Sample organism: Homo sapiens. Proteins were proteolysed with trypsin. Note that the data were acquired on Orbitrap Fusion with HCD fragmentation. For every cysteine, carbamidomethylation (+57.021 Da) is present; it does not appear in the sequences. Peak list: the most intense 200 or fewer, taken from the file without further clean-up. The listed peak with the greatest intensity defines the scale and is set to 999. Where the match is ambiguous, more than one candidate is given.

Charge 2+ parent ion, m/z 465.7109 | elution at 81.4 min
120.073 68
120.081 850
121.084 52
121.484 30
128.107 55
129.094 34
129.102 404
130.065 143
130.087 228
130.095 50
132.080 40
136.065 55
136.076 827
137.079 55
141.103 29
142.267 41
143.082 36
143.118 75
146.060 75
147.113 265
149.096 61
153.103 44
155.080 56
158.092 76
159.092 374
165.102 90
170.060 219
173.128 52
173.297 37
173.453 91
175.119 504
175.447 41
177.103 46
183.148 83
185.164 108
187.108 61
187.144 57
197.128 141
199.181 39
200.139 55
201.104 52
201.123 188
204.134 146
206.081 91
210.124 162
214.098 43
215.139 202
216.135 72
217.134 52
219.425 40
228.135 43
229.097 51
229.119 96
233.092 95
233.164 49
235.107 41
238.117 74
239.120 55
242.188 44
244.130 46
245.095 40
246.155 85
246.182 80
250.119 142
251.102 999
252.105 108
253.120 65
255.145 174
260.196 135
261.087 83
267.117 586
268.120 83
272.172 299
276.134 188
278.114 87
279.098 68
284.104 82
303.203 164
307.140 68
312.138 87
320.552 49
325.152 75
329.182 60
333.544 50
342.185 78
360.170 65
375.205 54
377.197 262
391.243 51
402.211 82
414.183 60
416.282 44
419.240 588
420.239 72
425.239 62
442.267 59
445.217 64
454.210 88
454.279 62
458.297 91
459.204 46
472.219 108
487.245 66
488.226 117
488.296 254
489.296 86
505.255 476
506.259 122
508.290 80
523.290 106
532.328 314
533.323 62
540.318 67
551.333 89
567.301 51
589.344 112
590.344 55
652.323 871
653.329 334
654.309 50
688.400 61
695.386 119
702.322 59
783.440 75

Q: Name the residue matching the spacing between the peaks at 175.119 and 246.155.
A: With a residue mass of 71.037, alanine (A) matches the gap of 71.036.

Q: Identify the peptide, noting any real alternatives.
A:
1. DYFQMAR: confident, 99%

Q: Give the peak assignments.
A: a2 251.102, y5 652.323, Imm-F 120.081, Imm-Y 136.076, y1 175.119, y4 505.255, y5 M+1 653.329, y3 377.197, y4 M+1 506.259, y4-NH3 488.226, a2 M+1 252.105, y2 246.155, b2-H2O 261.087, y1-NH3 158.092, b2 279.098, y4-H2O 487.245, y3-NH3 360.170, Imm-Y M+1 137.079, Imm-F M+1 121.084

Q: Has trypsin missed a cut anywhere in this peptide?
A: No.